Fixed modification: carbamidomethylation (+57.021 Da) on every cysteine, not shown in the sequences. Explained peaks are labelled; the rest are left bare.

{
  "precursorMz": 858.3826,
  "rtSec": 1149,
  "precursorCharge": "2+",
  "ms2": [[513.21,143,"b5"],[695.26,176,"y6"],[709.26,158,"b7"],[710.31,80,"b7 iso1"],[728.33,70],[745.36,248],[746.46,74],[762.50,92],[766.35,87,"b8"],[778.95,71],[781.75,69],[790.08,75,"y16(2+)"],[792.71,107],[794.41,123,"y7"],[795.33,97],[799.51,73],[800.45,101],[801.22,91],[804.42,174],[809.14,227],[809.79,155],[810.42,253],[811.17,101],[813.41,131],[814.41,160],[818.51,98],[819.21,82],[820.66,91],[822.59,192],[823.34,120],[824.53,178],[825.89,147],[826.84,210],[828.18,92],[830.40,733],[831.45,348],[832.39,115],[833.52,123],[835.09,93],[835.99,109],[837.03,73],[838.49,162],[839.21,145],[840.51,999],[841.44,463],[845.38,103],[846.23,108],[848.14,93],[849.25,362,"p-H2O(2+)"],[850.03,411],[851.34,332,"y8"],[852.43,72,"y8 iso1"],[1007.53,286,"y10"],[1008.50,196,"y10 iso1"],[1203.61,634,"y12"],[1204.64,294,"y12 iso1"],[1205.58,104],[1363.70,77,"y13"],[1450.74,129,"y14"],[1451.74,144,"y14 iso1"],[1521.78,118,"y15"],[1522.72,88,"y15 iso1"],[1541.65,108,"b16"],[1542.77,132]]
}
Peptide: HGASCPVGVGVSCSADR
Probability correct: 99%
Precursor mass error: -0.5 ppm | Bond coverage: 11 of 16 | Source protein: fumarate hydratase (CHLRE_06g254400v5, A8HYA9) | Residues: 355-371 | Organism: Chlamydomonas reinhardtii | Neutral mass: 1714.751 Da

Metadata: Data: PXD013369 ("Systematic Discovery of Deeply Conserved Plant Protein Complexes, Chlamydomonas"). The sample analysed here came from Chlamydomonas reinhardtii. The proteins were cleaved with trypsin. Fragmentation type: CID. The fragment scans are low resolution (about ±0.5 m/z).